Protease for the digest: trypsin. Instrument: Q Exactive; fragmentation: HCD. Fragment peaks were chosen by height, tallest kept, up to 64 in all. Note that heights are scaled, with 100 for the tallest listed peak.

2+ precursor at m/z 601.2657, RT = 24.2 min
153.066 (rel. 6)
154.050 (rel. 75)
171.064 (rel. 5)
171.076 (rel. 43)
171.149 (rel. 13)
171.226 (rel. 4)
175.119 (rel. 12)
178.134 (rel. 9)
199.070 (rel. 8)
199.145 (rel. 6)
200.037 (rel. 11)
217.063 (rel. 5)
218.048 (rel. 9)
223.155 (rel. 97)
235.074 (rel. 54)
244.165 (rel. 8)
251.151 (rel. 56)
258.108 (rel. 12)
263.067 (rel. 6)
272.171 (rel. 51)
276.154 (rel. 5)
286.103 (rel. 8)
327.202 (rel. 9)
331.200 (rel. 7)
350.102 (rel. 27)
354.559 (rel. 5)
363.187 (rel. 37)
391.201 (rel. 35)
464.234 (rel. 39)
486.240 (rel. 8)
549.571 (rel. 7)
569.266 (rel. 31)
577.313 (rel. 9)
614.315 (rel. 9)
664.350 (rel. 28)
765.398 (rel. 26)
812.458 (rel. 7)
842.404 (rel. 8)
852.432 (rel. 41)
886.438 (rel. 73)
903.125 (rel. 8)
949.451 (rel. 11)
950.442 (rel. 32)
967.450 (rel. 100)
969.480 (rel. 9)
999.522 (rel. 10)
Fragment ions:
m/z 276.154: y2 +EK
m/z 363.187: y3 +S
m/z 464.234: y4 +T
m/z 577.313: y5 +L
m/z 664.350: y6 +S
m/z 765.398: y7 +T
m/z 852.432: y8 +S
m/z 967.450: y9 +D
m/z 235.074: b2 +SM(+15.99)
m/z 350.102: b3 +D
m/z 949.451: y9-H2O
m/z 171.076: b2-CH4SO
m/z 217.063: b2-H2O
m/z 286.103: b3-CH4SO
m/z 569.266: parent-CH4SO(2+)
Leading candidate: SM(+15.99)DSTSLTSEK
Probability correct: 99%
Modifications: oxidation on M2; Formula: C46H80N12O23S; Precursor error: -1.0 ppm; Share of listed intensity explained: 43%; Bond coverage: 8 of 10; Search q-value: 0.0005; Observed mass: 1200.517 Da; Residues whose order the peaks leave open: S1-M2, E10-K11